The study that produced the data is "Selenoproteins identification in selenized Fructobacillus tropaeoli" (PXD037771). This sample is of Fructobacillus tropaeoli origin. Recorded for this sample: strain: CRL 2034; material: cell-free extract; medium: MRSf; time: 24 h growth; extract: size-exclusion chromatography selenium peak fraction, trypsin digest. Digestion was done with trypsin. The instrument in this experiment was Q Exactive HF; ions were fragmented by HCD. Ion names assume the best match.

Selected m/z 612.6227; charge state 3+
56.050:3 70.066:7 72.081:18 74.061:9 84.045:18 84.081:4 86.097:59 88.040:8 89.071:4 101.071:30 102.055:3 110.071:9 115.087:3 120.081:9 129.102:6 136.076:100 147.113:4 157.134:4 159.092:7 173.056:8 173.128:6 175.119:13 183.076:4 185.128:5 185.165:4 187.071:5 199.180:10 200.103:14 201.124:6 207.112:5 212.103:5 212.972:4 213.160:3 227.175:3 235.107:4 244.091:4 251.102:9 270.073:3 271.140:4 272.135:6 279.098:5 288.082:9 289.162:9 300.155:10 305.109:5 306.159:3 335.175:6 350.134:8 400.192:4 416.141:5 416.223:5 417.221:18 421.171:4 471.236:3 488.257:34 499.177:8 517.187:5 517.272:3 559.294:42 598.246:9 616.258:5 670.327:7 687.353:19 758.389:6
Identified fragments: immonium V at 72.081 | immonium T at 74.061 | immonium Q-NH3 at 84.045 | immonium L/I at 86.097 | a1 at 88.040 | immonium Q at 101.071 | immonium Y at 136.076 | LA-CO internal at 157.134 | b2 at 173.056 | TV-CO internal at 173.128 | y1 at 175.119 | LA internal at 185.128 | VL-CO internal at 185.165 | AD internal at 187.071 | AQ internal at 200.103 | TV internal at 201.124 | YA-CO internal at 207.112 | VL internal at 213.160 | YA internal at 235.107 | DQ internal at 244.091 | DY-CO internal at 251.102 | b3-H2O at 270.073 | AQA internal at 271.140 | y2-NH3 at 272.135 | DY internal at 279.098 | b3 at 288.082 | y2 at 289.162 | LAD internal at 300.155 | ADY internal at 350.134 | y3-NH3 at 400.192 | b4 at 416.141 | y3 at 417.221 | ADYA internal at 421.171 | y4-NH3 at 471.236 | y4 at 488.257 | b5-H2O at 499.177 | b5 at 517.187 | y5 at 559.294 | b6-H2O at 598.246 | b6 at 616.258 | y6-NH3 at 670.327 | y6 at 687.353 | y7 at 758.389
Top hit: DGDQTVLADYAQAAQNR
Conf.: 99%
Mods: none | Calculated monoisotopic mass: 1834.8446 Da | Matched intensity: 84% | Backbone bonds with an ion: 12 of 16 | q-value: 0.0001 | From protein: Exopolysaccharide export protein/domain GumC/Wzc1 (GumC) (R53137_KAKDMLNK_00104, A0ABN9YNG7) | Residues: 1033-1049 | Species: Fructobacillus tropaeoli | Stretches of unproven order: D1-G2, L7-Y10